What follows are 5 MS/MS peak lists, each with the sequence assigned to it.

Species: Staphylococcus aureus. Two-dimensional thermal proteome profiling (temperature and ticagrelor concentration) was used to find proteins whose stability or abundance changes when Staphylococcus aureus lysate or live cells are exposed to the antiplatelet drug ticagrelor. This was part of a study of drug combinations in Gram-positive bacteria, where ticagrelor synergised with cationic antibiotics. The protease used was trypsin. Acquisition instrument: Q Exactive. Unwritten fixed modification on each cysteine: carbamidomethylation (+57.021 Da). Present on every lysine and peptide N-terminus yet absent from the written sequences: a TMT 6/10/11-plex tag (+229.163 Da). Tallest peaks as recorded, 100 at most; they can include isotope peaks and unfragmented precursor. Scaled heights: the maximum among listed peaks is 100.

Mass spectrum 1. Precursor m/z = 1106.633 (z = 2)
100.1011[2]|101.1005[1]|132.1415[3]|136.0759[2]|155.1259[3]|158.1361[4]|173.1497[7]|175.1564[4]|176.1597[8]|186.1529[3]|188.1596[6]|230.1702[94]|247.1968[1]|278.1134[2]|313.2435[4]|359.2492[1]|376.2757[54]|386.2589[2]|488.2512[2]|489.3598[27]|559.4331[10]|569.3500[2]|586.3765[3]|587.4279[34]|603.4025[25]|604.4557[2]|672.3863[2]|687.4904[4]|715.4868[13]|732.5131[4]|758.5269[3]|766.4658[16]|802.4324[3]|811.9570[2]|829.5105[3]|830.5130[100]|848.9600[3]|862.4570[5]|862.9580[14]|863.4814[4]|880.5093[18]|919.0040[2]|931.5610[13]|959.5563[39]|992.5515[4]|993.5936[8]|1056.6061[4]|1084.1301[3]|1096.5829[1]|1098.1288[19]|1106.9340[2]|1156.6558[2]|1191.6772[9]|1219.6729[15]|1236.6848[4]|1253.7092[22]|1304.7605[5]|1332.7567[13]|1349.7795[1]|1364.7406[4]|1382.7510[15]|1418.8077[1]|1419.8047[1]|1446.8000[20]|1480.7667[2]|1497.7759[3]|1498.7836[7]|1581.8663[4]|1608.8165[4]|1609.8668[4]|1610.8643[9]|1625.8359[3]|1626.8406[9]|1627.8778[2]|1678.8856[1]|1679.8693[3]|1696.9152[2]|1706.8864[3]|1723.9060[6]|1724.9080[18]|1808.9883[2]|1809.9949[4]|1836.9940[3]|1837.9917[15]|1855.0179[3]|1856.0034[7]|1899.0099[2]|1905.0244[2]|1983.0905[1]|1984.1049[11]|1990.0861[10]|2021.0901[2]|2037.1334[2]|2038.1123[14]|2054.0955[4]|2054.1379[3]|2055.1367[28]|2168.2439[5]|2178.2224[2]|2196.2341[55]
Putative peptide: KQDEPYLNYNLK
How sure: 99%
Alternatives: none
What each peak is:
- 136.0759: immonium Y
- 230.1702: cleaved tag
- 278.1134: int. NY
- 359.2492: y1-NH3+
- 376.2757: y1+
- 488.2512: int. PYLN
- 489.3598: y2+
- 559.4331: a1+
- 586.3765: y3-NH3+
- 587.4279: b1+
- 603.4025: y3+
- 687.4904: a2+
- 715.4868: b2+
- 766.4658: y4+
- 830.5130: b3+
- 862.4570: b10++
- 863.4814: y5-NH3+
- 880.5093: y5+
- 919.0040: b11++
- 931.5610: a4+
- 959.5563: b4+
- 993.5936: y6+
- 1056.6061: b5+
- 1098.1288: prec-NH3++
- 1156.6558: y7+
- 1191.6772: a6+
- 1219.6729: b6+
- 1236.6848: y8-NH3+
- 1253.7092: y8+
- 1304.7605: a7+
- 1332.7567: b7+
- 1364.7406: y9-H2O+
- 1382.7510: y9+
- 1418.8077: a8+
- 1419.8047: a8+ isotope
- 1446.8000: b8+
- 1497.7759: y10+
- 1581.8663: a9+
- 1608.8165: y11-NH3+
- 1609.8668: b9+
- 1625.8359: y11+
- 1706.8864: b10-NH3+
- 1723.9060: b10+
- 1808.9883: a11+
- 1836.9940: b11+

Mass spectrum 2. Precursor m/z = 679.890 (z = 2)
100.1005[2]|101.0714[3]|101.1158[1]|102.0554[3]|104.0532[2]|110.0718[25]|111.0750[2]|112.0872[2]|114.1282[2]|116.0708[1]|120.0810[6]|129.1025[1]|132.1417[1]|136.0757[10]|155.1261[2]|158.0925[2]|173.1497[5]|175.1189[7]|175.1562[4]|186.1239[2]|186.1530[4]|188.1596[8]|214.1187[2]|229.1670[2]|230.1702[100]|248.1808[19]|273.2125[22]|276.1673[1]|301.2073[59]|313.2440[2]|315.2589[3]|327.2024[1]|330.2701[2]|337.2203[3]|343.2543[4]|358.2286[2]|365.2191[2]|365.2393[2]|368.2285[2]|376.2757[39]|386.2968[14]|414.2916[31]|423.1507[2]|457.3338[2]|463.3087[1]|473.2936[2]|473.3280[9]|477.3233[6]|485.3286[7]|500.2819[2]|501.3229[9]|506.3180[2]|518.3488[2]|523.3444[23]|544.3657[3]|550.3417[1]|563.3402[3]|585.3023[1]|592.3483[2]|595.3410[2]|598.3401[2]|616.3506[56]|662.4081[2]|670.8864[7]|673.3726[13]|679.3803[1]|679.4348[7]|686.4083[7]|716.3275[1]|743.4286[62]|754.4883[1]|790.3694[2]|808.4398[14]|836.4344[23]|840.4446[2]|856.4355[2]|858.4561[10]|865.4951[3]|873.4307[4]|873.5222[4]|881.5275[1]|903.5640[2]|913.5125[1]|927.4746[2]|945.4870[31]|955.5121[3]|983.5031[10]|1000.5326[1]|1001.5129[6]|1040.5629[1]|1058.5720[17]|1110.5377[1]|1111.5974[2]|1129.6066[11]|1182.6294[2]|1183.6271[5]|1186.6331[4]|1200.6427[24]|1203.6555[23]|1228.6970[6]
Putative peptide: AISDGYFK
How sure: 99%
Alternatives: none
What each peak is:
- 120.0810: immonium F
- 136.0757: immonium Y
- 230.1702: cleaved tag
- 273.2125: a1+
- 301.2073: b1+
- 376.2757: y1+
- 386.2968: a2+
- 414.2916: b2+
- 423.1507: int. SDGY
- 473.3280: a3+
- 501.3229: b3+
- 506.3180: y2-NH3+
- 523.3444: y2+
- 598.3401: b4-H2O+
- 616.3506: b4+
- 670.8864: prec-H2O++
- 673.3726: b5+
- 686.4083: y3+
- 743.4286: y4+
- 808.4398: a6+
- 836.4344: b6+
- 840.4446: y5-H2O+
- 858.4561: y5+
- 927.4746: y6-H2O+
- 945.4870: y6+
- 955.5121: a7+
- 983.5031: b7+
- 1040.5629: y7-H2O+
- 1058.5720: y7+

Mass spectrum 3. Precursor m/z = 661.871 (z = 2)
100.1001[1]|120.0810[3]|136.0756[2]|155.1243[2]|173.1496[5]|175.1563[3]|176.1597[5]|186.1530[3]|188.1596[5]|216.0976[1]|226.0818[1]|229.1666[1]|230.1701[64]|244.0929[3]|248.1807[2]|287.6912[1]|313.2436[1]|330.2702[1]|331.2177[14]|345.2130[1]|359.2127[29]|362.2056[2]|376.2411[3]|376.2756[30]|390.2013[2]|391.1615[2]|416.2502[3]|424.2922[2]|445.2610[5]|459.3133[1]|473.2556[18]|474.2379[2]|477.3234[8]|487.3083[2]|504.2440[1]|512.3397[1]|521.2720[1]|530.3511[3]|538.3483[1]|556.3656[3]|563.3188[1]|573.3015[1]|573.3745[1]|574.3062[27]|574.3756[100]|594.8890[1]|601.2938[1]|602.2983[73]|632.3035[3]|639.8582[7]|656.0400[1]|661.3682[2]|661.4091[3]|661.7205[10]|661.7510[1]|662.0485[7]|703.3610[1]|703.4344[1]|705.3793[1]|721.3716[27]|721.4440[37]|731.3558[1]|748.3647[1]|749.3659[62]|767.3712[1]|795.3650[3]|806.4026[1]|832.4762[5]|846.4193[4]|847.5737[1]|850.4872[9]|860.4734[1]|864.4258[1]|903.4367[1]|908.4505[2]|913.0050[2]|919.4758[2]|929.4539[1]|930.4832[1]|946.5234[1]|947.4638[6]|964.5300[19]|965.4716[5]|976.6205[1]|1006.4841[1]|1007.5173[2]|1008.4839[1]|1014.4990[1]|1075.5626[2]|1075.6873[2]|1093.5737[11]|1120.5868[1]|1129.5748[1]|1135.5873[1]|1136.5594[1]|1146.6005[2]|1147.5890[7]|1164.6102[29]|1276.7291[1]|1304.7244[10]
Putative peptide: ENEFPTK
How sure: 99%
Alternatives: none
What each peak is:
- 120.0810: immonium F
- 216.0976: int. NE-CO
- 226.0818: int. NE-H2O
- 230.1701: cleaved tag
- 244.0929: int. NE
- 331.2177: a1+
- 359.2127: b1+
- 376.2756: y1+
- 391.1615: int. NEF
- 445.2610: a2+
- 459.3133: y2-H2O+
- 473.2556: b2+
- 477.3234: y2+
- 556.3656: y3-H2O+
- 574.3062: a3+
- 574.3756: y3+
- 602.2983: b3+
- 703.4344: y4-H2O+
- 721.3716: a4+
- 721.4440: y4+
- 731.3558: b4-H2O+
- 749.3659: b4+
- 832.4762: y5-H2O+
- 846.4193: b5+
- 850.4872: y5+
- 919.4758: a6+
- 929.4539: b6-H2O+
- 946.5234: y6-H2O+
- 947.4638: b6+
- 964.5300: y6+

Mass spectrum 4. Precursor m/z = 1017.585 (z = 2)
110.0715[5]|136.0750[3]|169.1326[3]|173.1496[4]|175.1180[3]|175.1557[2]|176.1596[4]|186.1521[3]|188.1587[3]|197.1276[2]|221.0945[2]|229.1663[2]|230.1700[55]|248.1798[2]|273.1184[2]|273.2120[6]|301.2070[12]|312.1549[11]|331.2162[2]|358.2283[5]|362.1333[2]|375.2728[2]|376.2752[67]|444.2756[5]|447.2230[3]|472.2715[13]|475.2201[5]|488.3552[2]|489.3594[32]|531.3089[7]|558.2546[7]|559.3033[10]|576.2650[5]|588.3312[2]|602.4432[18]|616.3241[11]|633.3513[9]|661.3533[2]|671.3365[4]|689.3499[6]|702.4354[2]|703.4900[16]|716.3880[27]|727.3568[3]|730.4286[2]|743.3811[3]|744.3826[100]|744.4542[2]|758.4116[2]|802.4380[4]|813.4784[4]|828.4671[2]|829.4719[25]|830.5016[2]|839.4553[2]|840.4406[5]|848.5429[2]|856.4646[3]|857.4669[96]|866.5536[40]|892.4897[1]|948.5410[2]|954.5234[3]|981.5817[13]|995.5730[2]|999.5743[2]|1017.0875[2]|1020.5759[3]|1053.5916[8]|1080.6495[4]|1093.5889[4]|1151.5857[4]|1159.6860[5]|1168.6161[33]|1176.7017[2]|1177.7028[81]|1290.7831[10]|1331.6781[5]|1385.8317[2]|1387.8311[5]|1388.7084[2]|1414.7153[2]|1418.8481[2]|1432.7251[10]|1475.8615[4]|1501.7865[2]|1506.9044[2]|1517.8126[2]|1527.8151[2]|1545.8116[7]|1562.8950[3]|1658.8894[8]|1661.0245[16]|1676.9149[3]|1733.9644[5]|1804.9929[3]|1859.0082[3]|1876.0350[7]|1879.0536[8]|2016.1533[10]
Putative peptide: AGNSGQIPVDYTLIK
How sure: 99%
Alternatives: none
What each peak is:
- 136.0750: immonium Y
- 169.1326: int. PV-CO
- 197.1276: int. PV
- 230.1700: cleaved tag
- 273.1184: int. SGQ
- 273.2120: a1+
- 301.2070: b1+
- 312.1549: int. PVD
- 358.2283: b2+
- 376.2752: y1+
- 444.2756: a3+
- 472.2715: b3+
- 475.2201: int. PVDY
- 489.3594: y2+
- 531.3089: a4+
- 559.3033: b4+
- 576.2650: int. PVDYT
- 588.3312: a5+
- 602.4432: y3+
- 616.3241: b5+
- 689.3499: int. PVDYTL
- 703.4900: y4+
- 716.3880: a6+
- 727.3568: b6-NH3+
- 744.3826: b6+
- 829.4719: a7+
- 839.4553: b7-H2O+
- 840.4406: b7-NH3+
- 848.5429: y5-H2O+
- 857.4669: b7+
- 866.5536: y5+
- 954.5234: b8+
- 981.5817: y6+
- 1053.5916: b9+
- 1080.6495: y7+
- 1151.5857: b10-NH3+
- 1159.6860: y8-H2O+
- 1168.6161: b10+
- 1177.7028: y8+
- 1290.7831: y9+
- 1331.6781: b11+
- 1414.7153: b12-H2O+
- 1418.8481: y10+
- 1432.7251: b12+
- 1475.8615: y11+
- 1517.8126: a13+
- 1545.8116: b13+
- 1562.8950: y12+
- 1658.8894: b14+
- 1733.9644: y14+

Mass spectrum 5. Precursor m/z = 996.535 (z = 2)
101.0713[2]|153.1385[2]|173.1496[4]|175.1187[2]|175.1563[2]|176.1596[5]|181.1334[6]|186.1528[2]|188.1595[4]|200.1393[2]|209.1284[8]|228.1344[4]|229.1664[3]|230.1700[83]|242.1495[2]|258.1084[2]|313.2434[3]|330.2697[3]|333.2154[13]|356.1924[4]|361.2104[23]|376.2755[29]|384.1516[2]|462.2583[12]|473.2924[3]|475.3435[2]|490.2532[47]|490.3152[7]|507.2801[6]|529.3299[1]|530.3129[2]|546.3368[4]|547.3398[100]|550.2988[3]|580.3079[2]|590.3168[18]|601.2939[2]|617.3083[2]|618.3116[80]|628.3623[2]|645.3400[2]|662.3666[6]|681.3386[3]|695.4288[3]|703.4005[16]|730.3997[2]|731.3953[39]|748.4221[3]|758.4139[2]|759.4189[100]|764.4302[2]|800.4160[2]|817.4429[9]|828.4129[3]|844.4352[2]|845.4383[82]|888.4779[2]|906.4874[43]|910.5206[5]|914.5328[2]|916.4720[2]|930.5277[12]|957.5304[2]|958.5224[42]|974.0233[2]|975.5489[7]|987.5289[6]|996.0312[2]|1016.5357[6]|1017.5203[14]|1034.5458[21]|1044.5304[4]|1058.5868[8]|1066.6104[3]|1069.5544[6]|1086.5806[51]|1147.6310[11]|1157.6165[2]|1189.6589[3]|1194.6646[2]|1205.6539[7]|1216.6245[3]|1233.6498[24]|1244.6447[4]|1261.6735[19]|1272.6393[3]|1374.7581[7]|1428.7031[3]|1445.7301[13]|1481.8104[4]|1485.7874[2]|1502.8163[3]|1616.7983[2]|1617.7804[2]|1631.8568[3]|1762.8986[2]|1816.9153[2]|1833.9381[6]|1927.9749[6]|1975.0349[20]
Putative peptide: MEQINIQFPDGNK
How sure: 99%
Alternatives: none
What each peak is:
- 101.0713: immonium Q
- 200.1393: int. IN-CO
- 228.1344: int. IN
- 230.1700: cleaved tag
- 242.1495: int. QI
- 258.1084: int. EQ
- 333.2154: a1+
- 356.1924: int. QIN
- 361.2104: b1+
- 376.2755: y1+
- 384.1516: int. PDGN
- 462.2583: a2+
- 473.2924: y2-NH3+
- 490.2532: b2+
- 490.3152: y2+
- 529.3299: y3-H2O+
- 530.3129: y3-NH3+
- 547.3398: y3+
- 590.3168: a3+
- 618.3116: b3+
- 645.3400: y4-NH3+
- 662.3666: y4+
- 703.4005: a4+
- 731.3953: b4+
- 759.4189: y5+
- 817.4429: a5+
- 828.4129: b5-NH3+
- 845.4383: b5+
- 888.4779: y6-H2O+
- 906.4874: y6+
- 930.5277: a6+
- 958.5224: b6+
- 987.5289: prec-H2O++
- 1016.5357: y7-H2O+
- 1017.5203: y7-NH3+
- 1034.5458: y7+
- 1058.5868: a7+
- 1069.5544: b7-NH3+
- 1086.5806: b7+
- 1147.6310: y8+
- 1205.6539: a8+
- 1216.6245: b8-NH3+
- 1233.6498: b8+
- 1244.6447: y9-NH3+
- 1261.6735: y9+
- 1374.7581: y10+
- 1428.7031: b10-NH3+
- 1445.7301: b10+
- 1485.7874: y11-NH3+
- 1502.8163: y11+
- 1616.7983: b12+
- 1631.8568: y12+